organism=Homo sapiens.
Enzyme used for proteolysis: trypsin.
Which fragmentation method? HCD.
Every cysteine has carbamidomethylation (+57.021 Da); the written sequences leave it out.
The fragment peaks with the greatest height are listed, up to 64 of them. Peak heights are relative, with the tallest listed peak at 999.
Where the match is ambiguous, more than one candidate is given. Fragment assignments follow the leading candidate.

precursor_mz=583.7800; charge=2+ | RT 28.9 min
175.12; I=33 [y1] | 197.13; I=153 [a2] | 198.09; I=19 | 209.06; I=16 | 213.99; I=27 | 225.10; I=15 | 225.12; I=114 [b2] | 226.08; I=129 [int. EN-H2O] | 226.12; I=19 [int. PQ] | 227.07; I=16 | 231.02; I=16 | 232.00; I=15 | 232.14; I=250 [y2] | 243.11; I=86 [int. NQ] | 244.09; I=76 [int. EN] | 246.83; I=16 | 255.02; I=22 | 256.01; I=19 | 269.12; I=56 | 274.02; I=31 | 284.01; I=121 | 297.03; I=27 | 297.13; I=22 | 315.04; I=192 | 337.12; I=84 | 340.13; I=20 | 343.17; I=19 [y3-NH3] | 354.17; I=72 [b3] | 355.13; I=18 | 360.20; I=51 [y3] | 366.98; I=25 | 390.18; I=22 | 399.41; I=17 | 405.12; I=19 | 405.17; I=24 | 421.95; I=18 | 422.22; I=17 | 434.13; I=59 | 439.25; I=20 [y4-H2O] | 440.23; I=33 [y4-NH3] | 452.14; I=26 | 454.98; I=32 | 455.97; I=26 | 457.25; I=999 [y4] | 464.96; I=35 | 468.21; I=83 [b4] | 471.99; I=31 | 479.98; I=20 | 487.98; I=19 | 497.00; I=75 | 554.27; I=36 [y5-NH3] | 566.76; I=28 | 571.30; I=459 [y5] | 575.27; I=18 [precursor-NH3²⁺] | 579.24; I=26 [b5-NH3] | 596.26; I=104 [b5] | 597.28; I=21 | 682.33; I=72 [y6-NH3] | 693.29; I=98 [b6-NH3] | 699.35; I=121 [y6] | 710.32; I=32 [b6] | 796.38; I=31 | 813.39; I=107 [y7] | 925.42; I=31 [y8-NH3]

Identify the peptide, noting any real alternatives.
(pyro)-QLENQNPQGR (high, 99%)

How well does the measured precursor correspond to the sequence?
Since the calculated m/z is 583.7811, the error works out to -1.8 ppm.

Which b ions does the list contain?
b2, b3, b4, b5 and b6.

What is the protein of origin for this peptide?
Unhealthy ribosome biogenesis protein 2 homolog (URB2, Q14146), residues 1044 to 1053.